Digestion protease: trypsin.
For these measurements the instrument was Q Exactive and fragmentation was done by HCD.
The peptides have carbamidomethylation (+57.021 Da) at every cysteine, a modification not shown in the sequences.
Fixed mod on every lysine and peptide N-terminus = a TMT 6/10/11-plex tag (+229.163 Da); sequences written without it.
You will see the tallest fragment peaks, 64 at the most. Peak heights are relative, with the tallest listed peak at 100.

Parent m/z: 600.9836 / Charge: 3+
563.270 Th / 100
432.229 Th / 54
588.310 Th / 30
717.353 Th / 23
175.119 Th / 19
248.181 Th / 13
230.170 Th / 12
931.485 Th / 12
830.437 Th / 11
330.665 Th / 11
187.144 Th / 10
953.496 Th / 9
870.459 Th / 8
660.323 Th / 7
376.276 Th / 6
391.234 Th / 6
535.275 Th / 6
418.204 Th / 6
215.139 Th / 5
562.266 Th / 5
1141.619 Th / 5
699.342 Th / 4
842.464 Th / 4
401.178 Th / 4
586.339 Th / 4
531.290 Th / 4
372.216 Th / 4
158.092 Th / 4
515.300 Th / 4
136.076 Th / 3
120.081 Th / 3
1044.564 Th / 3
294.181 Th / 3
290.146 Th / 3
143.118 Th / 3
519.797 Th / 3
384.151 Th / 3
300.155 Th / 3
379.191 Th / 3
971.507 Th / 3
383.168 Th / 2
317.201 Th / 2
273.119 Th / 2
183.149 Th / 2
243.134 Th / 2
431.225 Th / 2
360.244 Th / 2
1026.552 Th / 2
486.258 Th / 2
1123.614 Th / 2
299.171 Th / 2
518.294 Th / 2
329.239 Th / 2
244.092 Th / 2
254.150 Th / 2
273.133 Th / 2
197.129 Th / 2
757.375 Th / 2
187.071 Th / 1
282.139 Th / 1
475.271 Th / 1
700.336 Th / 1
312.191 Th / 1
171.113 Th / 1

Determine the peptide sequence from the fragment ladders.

From precursor m/z 600.9836 and charge 3+, the neutral mass comes to 1799.929 Da.

y ions: C-terminus first, starting mass water plus a proton (19.018):
y1 175.119: +156.101 = R
y2 290.146: +115.027 = D
y3 418.204: +128.058 = Q
y4 531.290: +113.086 = L/I
y5 588.310: +57.020 = G
y6 717.353: +129.043 = E
y7 830.437: +113.084 = L/I
y8 931.485: +101.048 = T
y9 1044.564: +113.079 = L/I
y10 1141.619: +97.055 = P
Remainder from the last y ion to MH+: 659.32 = an unread stretch

b ions, from the N-terminus, starting at a proton (1.007):
b1 317.201: +316.194 = S with the terminal +229.16
b2 432.229: +115.028 = D
b3 563.270: +131.041 = M
b4 660.323: +97.053 = P
b5 757.375: +97.052 = P
b6 870.459: +113.084 = L/I
b7 971.507: +101.048 = T

SDMPPLTLEGIQDR is the matched peptide, and its calculated mass is 1799.929 Da. The masses do not tell L from I, so that choice is not read from the ladders.

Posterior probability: 0.99
Ion assignments:
- 175.119: y1
- 290.146: y2
- 418.204: y3
- 531.290: y4
- 588.310: y5
- 717.353: y6
- 830.437: y7
- 931.485: y8
- 1044.564: y9
- 1141.619: y10
- 317.201: b1
- 432.229: b2
- 563.270: b3
- 660.323: b4
- 757.375: b5
- 870.459: b6
- 971.507: b7
- 158.092: y1-NH3
- 273.119: y2-NH3
- 401.178: y3-NH3
- 699.342: y6-H2O
- 1026.552: y9-H2O
- 1123.614: y10-H2O
- 953.496: b7-H2O
- 535.275: a3
- 842.464: a6
- 143.118: int(GI-CO)
- 171.113: int(GI)
- 187.071: int(EG)
- 187.144: int(LT-CO)
- 197.129: int(LT-H2O)
- 215.139: int(LT)
- 243.134: int(LE)
- 244.092: int(QD)
- 294.181: int(PLT-H2O)
- 299.171: int(GIQ)
- 300.155: int(LEG)
- 312.191: int(PLT)
- 230.170: whole tag